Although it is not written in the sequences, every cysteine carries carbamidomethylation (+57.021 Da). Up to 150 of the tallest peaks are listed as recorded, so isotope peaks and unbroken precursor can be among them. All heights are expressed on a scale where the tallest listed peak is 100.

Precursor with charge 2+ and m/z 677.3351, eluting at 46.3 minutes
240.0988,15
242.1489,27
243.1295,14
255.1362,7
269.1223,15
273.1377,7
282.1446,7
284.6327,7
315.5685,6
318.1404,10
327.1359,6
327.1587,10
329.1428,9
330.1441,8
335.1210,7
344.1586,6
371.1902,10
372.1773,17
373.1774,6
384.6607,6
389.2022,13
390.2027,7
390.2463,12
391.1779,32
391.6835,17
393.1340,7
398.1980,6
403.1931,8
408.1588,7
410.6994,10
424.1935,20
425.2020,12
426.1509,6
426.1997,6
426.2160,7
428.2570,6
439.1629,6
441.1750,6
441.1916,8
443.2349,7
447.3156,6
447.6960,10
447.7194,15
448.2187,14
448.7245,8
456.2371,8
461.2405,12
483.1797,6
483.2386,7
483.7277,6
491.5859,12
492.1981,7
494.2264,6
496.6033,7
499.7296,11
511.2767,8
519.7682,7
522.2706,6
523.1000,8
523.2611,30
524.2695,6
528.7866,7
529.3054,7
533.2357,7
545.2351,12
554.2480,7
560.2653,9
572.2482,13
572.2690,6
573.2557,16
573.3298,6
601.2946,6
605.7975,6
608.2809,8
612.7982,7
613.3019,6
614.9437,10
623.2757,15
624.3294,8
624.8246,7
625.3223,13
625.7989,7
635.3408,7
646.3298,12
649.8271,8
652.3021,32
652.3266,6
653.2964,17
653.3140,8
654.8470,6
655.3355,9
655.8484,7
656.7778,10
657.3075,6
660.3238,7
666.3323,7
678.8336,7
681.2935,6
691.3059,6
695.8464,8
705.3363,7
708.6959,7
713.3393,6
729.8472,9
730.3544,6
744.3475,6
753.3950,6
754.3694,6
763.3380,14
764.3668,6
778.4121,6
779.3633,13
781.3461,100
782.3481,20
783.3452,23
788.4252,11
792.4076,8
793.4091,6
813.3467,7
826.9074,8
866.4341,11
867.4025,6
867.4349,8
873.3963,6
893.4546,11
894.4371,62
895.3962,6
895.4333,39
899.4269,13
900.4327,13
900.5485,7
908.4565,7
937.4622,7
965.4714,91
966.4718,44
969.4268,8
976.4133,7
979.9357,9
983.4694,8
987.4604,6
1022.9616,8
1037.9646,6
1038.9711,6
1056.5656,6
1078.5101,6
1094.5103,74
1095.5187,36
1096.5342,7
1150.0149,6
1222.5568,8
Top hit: HSQAVEELAEQL (confident)
Formula: C57H92N16O22
Explained intensity: 45%
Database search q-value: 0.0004
From protein: Myosin-9 (MYH9, P35579)
Residues: 1194-1205
Organism: Homo sapiens
Peptide ends: one end was not made by the enzyme
Stretches of unproven order: H1-A4
Peak annotations:
242.1489,y2-H2O
318.1404,b6-NH3++
329.1428,AEQ internal
371.1902,y3-H2O
372.1773,y3-NH3
373.1774,y3-NH3 iso1
389.2022,y3
390.2027,y3 iso1
391.1779,b7++
391.6835,b7++ iso1
424.1935,b4
447.7194,b8++
448.2187,b8++ iso1
448.7245,b8++ iso2
483.2386,b9++
523.2611,b5
524.2695,b5 iso1
573.3298,y5
652.3021,b6
763.3380,b7-H2O
781.3461,b7
782.3481,b7 iso1
866.4341,a8
867.4349,a8 iso1
894.4371,b8
895.4333,b8 iso1
965.4714,b9
966.4718,b9 iso1
1094.5103,b10
1095.5187,b10 iso1
1222.5568,b11

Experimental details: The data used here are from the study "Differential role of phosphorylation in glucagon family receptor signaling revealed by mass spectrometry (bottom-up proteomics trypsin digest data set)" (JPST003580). This sample is of Homo sapiens origin. Recorded for this sample: strain: FreeStyle 293-F; material: cells; treatment: glucagon (1-29); dose: 1 µM; time: 10 min. The protease used was trypsin.